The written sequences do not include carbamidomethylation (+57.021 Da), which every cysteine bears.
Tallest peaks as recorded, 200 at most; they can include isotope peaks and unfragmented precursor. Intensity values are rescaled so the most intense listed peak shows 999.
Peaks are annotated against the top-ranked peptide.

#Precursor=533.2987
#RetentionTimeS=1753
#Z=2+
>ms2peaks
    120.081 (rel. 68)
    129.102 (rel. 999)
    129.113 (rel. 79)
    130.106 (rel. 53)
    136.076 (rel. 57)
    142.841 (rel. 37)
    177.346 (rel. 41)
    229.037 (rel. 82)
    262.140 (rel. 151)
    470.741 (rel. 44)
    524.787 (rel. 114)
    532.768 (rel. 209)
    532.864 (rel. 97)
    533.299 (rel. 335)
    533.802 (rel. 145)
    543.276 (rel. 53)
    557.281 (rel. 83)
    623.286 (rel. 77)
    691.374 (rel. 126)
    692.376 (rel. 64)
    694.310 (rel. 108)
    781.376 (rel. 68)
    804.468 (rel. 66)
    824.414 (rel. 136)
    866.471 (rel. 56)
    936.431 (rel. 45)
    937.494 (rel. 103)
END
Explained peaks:
262.140	y2
866.471	y7
937.494	y8
691.374	b6
804.468	b7
524.787	prec-NH3^2+
533.299	prec^2+
136.076	imm(Y)
533.802	prec^2+ isotope
692.376	b6 isotope
Peptide candidates:
#1 KAYNTLIKD: confident
Mods: none; Residues whose order the peaks leave open: Y3-L6, K8-D9

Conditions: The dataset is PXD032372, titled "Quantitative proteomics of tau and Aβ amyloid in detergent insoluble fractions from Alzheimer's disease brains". Taxonomy: Homo sapiens. The sample: material: frontal cortex; clinical group: Alzheimer's disease. The sample was digested using Lys-N. MS2 spectra: HCD, acquired on Orbitrap Eclipse.